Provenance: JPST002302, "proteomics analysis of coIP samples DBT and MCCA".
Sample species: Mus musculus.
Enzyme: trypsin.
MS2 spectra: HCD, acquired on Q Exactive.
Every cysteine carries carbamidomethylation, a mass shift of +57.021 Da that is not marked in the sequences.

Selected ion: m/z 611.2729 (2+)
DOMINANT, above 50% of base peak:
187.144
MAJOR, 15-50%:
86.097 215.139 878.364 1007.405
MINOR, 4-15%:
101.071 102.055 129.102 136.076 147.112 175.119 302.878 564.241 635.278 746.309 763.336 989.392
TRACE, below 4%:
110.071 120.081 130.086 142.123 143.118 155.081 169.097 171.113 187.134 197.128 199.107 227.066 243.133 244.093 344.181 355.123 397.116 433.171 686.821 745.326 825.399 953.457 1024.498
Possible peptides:
#1 TLEDQAN(-nh3)EYR (confidence 0.65)
Observed mass: 1220.531 Da
Interpreted peaks:
* 175.12 = y1
* 564.24 = y4
* 635.28 = y5
* 763.34 = y6
* 878.36 = y7
* 1007.41 = y8
* 215.14 = b2
* 344.18 = b3
* 745.33 = y6-H2O
* 746.31 = y6-NH3
* 989.39 = y8-H2O
* 197.13 = b2-H2O
* 187.14 = a2
* 227.07 = int N(-nh3)E
* 243.13 = int LE
* 244.09 = int DQ
* 86.10 = imm L/I
* 101.07 = imm Q
* 102.06 = imm E
* 136.08 = imm Y